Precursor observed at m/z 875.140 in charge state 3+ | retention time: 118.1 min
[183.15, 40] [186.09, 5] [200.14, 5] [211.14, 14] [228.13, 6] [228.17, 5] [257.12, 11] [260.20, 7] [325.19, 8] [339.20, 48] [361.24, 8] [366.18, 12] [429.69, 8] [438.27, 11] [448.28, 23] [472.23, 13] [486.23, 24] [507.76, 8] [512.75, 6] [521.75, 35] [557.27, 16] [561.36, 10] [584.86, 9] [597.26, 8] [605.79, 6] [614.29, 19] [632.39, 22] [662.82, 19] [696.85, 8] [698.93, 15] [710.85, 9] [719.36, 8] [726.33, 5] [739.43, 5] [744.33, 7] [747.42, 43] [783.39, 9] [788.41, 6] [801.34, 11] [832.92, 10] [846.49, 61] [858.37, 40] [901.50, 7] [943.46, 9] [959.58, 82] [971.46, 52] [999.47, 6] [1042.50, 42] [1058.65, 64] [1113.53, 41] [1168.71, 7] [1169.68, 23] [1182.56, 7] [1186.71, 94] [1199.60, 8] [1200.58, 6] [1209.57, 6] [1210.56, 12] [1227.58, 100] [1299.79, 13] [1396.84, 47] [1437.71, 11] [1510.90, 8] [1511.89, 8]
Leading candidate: DLHSGSFGGLAANPIQVLVDALSTIK
Posterior probability: 0.99
Mods: none
Chemical formula: C117H191N31O37
Theoretical neutral mass: 2622.4017 Da
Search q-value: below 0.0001
Protein match: Peptidase M20 (Pden_1823, A1B326)
Location: 219-244
Taxon: Paracoccus denitrificans
Precursor neutral mass: 2622.398 Da
Ion assignments: internal PI-CO 183.15, internal AN 186.09, internal QV-CO 200.14, internal PI 211.14, internal QV 228.13, internal AAN 257.12, y2 260.20, internal NPI 325.19, internal PIQ 339.20, y3 361.24, b3 366.18, b9^2 429.69, internal PIQV 438.27, y4 448.28, b10^2 486.23, b11-H2O^2 512.75, b11^2 521.75, b12^2 557.27, y5 561.36, y11-H2O^2 584.86, b6 597.26, b13^2 614.29, y6 632.39, b14^2 662.82, y13^2 698.93, b15-NH3^2 710.85, b15^2 719.36, b7-H2O 726.33, b7 744.33, y7 747.42, b16^2 783.39, b17^2 832.92, y8 846.49, b9 858.37, a10 943.46, y9 959.58, b10 971.46, b11 1042.50, y10 1058.65, b12 1113.53, y11-NH3 1169.68, y11 1186.71, b13-H2O 1209.57, b13-NH3 1210.56, b13 1227.58, y12 1299.79, y13 1396.84, b15 1437.71

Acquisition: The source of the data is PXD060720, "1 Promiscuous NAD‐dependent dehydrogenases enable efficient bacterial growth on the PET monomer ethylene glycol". This one is from Paracoccus denitrificans SD1. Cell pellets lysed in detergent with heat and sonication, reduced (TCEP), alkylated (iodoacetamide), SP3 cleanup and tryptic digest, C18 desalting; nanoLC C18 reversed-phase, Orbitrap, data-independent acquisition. The proteins had been digested by trypsin. Acquired on Orbitrap Exploris 480 with HCD.